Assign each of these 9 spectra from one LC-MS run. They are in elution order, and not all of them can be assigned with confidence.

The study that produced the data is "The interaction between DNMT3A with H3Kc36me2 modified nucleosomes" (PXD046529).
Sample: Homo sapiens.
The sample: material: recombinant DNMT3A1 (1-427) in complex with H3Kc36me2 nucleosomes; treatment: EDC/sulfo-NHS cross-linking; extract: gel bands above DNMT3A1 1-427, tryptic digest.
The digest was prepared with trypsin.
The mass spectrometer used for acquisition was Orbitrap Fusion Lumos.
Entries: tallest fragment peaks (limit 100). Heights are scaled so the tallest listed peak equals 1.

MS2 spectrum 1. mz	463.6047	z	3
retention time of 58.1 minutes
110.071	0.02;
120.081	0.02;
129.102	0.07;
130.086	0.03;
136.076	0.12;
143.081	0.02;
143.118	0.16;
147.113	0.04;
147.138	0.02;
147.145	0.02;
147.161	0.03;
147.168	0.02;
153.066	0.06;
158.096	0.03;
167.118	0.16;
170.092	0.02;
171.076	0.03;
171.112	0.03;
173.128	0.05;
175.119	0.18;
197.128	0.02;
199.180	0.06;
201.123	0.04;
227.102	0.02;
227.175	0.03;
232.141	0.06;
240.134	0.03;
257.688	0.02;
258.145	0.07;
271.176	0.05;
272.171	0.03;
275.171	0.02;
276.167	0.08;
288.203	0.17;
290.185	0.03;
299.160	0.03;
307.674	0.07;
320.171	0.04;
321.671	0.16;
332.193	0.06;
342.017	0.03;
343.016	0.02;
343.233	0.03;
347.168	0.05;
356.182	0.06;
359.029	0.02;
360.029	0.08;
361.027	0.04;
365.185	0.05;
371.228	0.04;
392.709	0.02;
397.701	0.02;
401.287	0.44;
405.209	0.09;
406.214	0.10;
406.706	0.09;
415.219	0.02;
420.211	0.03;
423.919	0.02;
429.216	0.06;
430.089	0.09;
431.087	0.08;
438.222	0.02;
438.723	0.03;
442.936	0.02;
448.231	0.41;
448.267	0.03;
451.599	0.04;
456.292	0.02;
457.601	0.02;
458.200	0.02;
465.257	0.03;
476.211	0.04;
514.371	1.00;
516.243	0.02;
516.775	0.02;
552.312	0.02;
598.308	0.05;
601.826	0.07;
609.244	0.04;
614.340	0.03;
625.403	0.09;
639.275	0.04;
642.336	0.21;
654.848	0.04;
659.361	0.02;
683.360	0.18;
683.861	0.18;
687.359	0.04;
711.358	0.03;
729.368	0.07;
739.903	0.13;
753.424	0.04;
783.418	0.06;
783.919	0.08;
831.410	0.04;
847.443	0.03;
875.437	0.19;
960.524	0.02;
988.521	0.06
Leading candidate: RYQKSTE[Dehydrated]LLIR (50%); RYQKS[Dehydrated]TELLIR (20%); RYQKST[Dehydrated]ELLIR (15%); something unlisted (15%)
The peaks do not settle the modification site.
Fragment matches (first sequence):
  136.076 imm. Y
  175.119 y1
  257.688 y4++
  271.176 y2-NH3
  288.203 y2
  320.171 b2
  401.287 y3
  429.216 b7-H2O++
  438.222 b7++
  448.231 b3
  457.601 p-H2O+++
  514.371 y4
  625.403 y5
  847.443 a7
  875.437 b7
  960.524 a8
  988.521 b8

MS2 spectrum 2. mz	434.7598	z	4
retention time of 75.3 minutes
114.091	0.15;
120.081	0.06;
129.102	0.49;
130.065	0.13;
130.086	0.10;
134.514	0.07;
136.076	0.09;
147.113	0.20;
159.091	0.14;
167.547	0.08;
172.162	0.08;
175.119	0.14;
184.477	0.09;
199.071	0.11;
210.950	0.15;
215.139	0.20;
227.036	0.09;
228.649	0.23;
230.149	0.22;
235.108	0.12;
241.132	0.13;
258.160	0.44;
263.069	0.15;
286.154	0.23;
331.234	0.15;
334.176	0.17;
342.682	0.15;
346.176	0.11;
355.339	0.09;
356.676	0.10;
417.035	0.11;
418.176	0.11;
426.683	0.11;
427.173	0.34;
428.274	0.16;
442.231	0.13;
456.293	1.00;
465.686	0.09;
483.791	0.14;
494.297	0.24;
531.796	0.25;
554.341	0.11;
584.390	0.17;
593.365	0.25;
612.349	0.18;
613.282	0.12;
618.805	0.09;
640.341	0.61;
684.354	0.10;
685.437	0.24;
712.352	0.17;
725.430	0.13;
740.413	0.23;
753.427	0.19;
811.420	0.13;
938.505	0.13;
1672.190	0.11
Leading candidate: [Acetyl]-VLRDNIQGITKPAIR (80%); something unlisted (20%)
Fragment matches:
  114.091 a1
  175.119 y1
  228.649 y4++
  428.274 y8++
  456.293 y4
  483.791 y9-NH3++
  584.390 y5
  612.349 a5
  640.341 b5
  685.437 y6
  725.430 a6
  753.427 b6
  938.505 b8

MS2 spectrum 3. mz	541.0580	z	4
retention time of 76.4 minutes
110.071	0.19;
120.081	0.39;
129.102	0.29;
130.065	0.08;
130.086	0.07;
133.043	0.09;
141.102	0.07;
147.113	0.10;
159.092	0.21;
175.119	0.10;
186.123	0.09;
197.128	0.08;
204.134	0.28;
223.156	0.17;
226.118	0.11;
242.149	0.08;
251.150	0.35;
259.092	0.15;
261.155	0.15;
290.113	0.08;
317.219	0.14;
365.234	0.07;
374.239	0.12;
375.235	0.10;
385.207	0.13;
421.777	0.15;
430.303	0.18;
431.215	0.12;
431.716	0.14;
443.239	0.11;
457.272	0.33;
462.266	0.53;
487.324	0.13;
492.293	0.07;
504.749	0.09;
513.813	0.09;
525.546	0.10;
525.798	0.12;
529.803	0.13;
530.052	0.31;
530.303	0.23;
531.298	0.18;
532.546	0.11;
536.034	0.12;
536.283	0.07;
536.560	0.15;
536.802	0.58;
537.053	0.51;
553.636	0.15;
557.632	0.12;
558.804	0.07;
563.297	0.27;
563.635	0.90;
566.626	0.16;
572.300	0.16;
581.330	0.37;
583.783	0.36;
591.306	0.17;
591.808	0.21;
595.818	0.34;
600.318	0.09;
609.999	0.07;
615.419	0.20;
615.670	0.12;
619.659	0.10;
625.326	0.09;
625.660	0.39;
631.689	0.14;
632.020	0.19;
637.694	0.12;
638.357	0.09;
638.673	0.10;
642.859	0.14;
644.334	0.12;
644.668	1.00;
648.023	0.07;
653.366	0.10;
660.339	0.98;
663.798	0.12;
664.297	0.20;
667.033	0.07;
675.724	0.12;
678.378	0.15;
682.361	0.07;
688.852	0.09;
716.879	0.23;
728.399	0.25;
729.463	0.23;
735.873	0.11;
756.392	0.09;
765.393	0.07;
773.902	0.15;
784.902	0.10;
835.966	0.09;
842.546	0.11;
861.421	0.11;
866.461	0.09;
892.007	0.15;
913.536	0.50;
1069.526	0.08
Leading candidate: HLQLAIRNDEELNK[Carbamidomethyl]LLGK (90%)
Formula: C94H161N29O29
Fragment matches:
  110.071 imm. H
  129.102 y1-H2O
  130.086 y1-NH3
  147.113 y1
  186.123 y2-H2O
  204.134 y2
  223.156 a2
  251.150 b2
  317.219 y3
  365.234 y6++
  421.777 y7++
  430.303 y4
  492.293 b4
  531.298 b9++
  536.560 p-H2O++++
  536.802 p-NH3++++
  537.053 p-NH3++++ iso1
  595.818 b10++
  615.419 y5
  615.670 b15+++
  637.694 y16+++
  653.366 b16+++
  660.339 b11++
  716.879 b12++
  729.463 y6
  765.393 b13-NH3++
  773.902 b13++
  842.546 y7
  866.461 b14++
  892.007 y15++

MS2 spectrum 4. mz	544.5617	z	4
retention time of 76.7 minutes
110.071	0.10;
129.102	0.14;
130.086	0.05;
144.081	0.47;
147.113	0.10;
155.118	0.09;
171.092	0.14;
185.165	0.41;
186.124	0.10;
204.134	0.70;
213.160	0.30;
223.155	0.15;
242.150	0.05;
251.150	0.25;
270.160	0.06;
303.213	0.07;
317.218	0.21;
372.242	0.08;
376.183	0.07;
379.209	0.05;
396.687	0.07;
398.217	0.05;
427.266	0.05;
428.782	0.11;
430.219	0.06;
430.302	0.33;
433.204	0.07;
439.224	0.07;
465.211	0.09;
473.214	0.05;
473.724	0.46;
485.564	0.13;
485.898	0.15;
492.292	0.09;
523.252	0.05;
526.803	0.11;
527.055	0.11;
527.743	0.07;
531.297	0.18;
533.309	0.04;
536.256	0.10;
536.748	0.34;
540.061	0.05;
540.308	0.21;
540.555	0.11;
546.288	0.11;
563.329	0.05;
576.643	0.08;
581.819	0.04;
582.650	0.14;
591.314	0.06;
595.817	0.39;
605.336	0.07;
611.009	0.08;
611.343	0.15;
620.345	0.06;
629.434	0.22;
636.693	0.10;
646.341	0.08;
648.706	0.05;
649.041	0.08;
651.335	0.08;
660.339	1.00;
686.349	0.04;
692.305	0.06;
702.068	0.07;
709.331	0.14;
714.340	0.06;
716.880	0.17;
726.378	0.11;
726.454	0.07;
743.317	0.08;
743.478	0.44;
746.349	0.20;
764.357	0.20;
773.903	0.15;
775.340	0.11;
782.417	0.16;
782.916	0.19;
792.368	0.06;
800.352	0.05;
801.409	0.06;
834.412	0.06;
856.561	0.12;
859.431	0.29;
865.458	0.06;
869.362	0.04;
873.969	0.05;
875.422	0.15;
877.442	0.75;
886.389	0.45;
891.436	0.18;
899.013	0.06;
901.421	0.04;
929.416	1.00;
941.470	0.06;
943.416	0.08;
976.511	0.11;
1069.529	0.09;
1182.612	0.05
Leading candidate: HLQLAIRNDEELNK[Acetyl]LLGR isolated at M+1 (90%)
Formula: C94H160N30O29
Fragment matches:
  110.071 imm. H
  223.155 a2
  251.150 b2
  379.209 b3
  492.292 b4
  531.297 b9++
  563.329 b5
  595.817 b10++
  651.335 b11-H2O++
  660.339 b11++
  716.880 b12++
  773.903 b13++

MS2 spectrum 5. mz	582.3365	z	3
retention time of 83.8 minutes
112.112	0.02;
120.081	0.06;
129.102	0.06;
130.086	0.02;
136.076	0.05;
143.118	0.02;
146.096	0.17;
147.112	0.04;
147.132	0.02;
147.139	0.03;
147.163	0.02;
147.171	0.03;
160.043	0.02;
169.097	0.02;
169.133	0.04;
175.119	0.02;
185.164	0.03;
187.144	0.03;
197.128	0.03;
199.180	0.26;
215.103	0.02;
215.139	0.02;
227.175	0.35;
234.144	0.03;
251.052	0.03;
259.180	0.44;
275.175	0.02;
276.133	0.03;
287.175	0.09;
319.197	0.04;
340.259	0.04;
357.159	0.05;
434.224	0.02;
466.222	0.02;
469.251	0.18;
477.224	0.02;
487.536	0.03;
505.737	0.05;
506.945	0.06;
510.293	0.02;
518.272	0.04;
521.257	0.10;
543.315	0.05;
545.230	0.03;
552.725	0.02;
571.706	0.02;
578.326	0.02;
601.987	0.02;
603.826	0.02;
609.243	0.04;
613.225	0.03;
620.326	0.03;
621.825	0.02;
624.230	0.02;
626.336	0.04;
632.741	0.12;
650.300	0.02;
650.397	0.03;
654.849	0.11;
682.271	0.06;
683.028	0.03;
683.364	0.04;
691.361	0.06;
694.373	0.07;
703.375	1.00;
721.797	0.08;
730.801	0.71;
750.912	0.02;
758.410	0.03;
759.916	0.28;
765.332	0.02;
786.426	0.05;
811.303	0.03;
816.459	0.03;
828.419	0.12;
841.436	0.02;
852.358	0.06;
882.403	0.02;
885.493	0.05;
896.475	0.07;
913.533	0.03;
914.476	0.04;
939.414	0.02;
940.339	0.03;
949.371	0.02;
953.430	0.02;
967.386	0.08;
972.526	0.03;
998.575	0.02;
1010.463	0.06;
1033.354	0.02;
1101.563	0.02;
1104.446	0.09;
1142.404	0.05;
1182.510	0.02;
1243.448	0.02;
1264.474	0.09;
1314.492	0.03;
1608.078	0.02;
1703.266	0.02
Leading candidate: LLLPGE[Dehydrated]LAKHAVSEGTK (85%); something unlisted (15%)
Formula: C79H133N21O23
Fragment matches:
  129.102 y1-H2O
  130.086 y1-NH3
  147.112 y1
  199.180 a2
  227.175 b2
  340.259 b3
  434.224 y4
  469.251 y14+++
  506.945 y15+++
  521.257 y5
  578.326 internal-PGE[Dehydrated]LAK
  620.326 y6
  626.336 y12++
  654.849 y13++
  691.361 y7
  694.373 y14-H2O++
  703.375 y14++
  750.912 y15-H2O++
  759.916 y15++
  816.459 y16++
  828.419 y8

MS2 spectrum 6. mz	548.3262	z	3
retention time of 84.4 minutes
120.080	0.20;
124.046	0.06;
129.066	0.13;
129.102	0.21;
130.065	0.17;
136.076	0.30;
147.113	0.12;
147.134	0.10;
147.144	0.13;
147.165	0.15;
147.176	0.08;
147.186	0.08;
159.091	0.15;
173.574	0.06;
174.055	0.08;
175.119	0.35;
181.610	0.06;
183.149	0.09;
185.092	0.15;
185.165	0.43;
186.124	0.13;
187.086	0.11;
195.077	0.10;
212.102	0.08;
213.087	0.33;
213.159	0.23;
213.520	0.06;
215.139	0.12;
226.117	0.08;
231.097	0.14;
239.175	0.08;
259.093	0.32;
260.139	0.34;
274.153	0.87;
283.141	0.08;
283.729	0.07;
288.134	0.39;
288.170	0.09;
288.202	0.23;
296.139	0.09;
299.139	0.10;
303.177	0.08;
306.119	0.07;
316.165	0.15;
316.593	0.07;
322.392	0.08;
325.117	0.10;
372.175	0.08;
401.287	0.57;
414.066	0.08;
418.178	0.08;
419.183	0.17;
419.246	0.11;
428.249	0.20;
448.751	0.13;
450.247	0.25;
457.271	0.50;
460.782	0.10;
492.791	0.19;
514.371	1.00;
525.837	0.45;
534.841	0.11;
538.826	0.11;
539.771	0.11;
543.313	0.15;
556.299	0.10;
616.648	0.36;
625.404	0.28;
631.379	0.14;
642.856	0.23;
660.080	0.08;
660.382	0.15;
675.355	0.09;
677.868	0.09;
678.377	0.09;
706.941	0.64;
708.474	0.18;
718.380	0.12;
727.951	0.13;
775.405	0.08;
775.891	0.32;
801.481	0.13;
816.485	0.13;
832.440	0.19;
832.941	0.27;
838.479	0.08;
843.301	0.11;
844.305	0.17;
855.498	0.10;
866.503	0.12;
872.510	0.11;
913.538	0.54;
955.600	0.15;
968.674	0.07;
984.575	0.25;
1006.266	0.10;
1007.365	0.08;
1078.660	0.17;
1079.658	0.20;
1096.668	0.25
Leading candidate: [Acetyl]-STELLIRKLPFQR (85%); something unlisted (15%)
Formula: C75H127N21O20
Fragment matches:
  120.080 imm. F
  175.119 y1
  213.087 b2-H2O
  231.097 b2
  274.153 y4++
  303.177 y2
  419.246 b7-H2O++
  428.249 b7++
  450.247 y3
  660.382 y5
  706.941 y11++
  855.498 b7
  1078.660 b9-H2O
  1079.658 b9-NH3
  1096.668 b9

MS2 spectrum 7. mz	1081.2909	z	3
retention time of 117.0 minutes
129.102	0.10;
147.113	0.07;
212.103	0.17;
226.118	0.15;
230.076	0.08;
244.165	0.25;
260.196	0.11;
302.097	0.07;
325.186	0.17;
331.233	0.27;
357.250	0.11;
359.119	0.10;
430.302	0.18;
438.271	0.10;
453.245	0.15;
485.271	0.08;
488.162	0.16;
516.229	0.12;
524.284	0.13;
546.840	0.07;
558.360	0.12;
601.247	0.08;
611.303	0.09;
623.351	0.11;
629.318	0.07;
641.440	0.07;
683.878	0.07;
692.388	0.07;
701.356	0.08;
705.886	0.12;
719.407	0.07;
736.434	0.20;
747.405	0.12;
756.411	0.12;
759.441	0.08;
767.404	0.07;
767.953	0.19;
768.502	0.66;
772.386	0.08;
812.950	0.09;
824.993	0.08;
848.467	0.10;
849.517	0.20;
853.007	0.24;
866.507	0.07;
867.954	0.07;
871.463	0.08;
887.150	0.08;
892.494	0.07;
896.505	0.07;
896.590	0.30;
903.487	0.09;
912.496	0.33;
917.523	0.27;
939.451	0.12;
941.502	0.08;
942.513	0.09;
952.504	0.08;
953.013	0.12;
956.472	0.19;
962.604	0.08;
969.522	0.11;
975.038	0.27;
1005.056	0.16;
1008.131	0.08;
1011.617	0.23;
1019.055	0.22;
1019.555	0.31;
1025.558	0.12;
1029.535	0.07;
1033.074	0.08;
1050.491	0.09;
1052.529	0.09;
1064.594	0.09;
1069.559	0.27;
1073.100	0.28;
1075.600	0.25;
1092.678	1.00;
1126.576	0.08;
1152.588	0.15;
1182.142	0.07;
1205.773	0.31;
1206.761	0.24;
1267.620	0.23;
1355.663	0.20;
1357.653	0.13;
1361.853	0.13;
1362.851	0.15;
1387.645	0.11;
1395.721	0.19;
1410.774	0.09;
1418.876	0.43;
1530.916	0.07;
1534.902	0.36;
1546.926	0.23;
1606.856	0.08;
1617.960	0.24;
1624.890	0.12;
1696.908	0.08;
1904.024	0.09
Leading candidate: NDEELNKLLGK[Carbamidomethyl]VTIAQGGVLPNIQAVLLPK (75%); something unlisted (25%)
Fragment matches:
  129.102 y1-H2O
  147.113 y1
  212.103 internal-PN
  230.076 b2
  244.165 y2
  325.186 internal-LPN
  357.250 y3
  359.119 b3
  438.271 internal-LPNI
  453.245 internal-PNIQ
  485.271 internal-ELNK
  488.162 b4
  524.284 internal-PNIQA
  546.840 y10++
  601.247 b5
  623.351 internal-PNIQAV
  705.886 b12++
  747.405 b13-H2O++
  756.411 b13++
  768.502 y7
  812.950 b14++
  848.467 b15++
  903.487 b16-H2O++
  912.496 b16++
  939.451 b8-NH3
  956.472 b8
  969.522 b18++
  1019.055 b19++
  1019.555 b19++ iso1
  1052.529 b9-NH3
  1069.559 b9
  1075.600 b20++
  1092.678 y10
  1126.576 b10
  1205.773 y11
  1361.853 y13
  1362.851 y13 iso1
  1410.774 b12
  1418.876 y14
  1546.926 y15
  1606.856 b14-H2O
  1617.960 y16
  1624.890 b14

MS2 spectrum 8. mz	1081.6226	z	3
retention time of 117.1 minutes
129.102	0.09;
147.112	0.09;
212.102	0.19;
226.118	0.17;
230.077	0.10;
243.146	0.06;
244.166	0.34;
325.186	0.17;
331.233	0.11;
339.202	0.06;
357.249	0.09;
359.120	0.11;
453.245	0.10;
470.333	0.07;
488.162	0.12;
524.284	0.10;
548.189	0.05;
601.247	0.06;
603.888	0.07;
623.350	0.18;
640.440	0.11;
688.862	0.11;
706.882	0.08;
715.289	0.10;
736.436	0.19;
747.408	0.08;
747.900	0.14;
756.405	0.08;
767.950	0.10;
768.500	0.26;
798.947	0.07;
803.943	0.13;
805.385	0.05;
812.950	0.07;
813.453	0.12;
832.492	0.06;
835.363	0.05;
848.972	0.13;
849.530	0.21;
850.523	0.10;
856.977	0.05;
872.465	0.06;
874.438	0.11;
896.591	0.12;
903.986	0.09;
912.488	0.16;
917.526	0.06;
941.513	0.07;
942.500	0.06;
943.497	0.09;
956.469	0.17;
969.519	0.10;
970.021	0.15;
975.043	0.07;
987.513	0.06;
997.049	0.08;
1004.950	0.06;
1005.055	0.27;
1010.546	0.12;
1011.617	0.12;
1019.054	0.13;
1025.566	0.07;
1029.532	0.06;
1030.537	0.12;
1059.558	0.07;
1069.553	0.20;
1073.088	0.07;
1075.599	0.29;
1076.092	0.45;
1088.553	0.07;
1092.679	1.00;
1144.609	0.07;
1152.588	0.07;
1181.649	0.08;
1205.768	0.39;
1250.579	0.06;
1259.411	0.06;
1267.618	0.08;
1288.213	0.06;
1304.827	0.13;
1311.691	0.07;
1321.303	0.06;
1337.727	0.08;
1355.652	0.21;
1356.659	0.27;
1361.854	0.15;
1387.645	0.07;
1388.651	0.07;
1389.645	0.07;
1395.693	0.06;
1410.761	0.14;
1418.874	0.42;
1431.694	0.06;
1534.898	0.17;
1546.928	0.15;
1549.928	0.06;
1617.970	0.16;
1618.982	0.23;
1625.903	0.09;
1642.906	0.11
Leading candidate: NDEELNKLLGK[Carboxymethyl]VTIAQGGVLPNIQAVLLPK (70%); something unlisted (30%)
Fragment matches:
  129.102 y1-H2O
  147.112 y1
  212.102 internal-PN
  230.077 b2
  243.146 internal-NK
  244.166 y2
  325.186 internal-LPN
  357.249 y3
  359.120 b3
  453.245 internal-PNIQ
  470.333 y4
  488.162 b4
  524.284 internal-PNIQA
  601.247 b5
  623.350 internal-PNIQAV
  640.440 y6
  715.289 b6
  747.900 b13-H2O++
  768.500 y7
  813.453 b14++
  848.972 b15++
  903.986 b16-H2O++
  941.513 b17++
  956.469 b8
  970.021 b18++
  1010.546 b19-H2O++
  1069.553 b9
  1076.092 b20++
  1092.679 y10
  1181.649 b22++
  1205.768 y11
  1304.827 y12
  1337.727 b25++
  1361.854 y13
  1418.874 y14
  1546.928 y15
  1617.970 y16
  1618.982 y16 iso1

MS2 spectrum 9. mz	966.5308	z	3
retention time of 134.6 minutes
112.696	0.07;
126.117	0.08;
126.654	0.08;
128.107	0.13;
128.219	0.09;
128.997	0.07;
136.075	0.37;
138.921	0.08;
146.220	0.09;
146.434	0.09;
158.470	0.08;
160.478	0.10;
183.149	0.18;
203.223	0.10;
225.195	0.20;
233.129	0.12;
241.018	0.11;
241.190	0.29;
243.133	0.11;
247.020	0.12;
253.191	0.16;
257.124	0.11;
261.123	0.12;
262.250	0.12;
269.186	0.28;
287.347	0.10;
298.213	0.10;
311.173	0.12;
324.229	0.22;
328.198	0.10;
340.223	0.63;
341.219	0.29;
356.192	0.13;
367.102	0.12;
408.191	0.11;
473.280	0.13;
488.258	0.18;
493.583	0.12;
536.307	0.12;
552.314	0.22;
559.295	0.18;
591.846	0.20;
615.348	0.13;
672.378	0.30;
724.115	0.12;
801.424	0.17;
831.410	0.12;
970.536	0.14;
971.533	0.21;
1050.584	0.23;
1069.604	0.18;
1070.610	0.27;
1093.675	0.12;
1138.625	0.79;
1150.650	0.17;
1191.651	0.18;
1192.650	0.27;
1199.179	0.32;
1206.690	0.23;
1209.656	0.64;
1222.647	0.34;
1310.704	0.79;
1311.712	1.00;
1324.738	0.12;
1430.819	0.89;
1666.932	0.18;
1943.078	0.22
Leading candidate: VGAGAPVYLAAVLEYLTAE[Dehydrated]ILELAGNAAR (35%); something unlisted (65%)
Fragment matches:
  136.075 imm. Y
  257.124 internal-NAA
  328.198 a5
  356.192 b5
  473.280 internal-PVYL
  488.258 y5
  552.314 b7
  559.295 y6
  615.348 internal-PVYLAA
  672.378 y7
  801.424 y8
  970.536 b11
  1069.604 b12
  1138.625 y11
  1191.651 y12-H2O
  1209.656 y12
  1310.704 y13
  1311.712 y13 iso1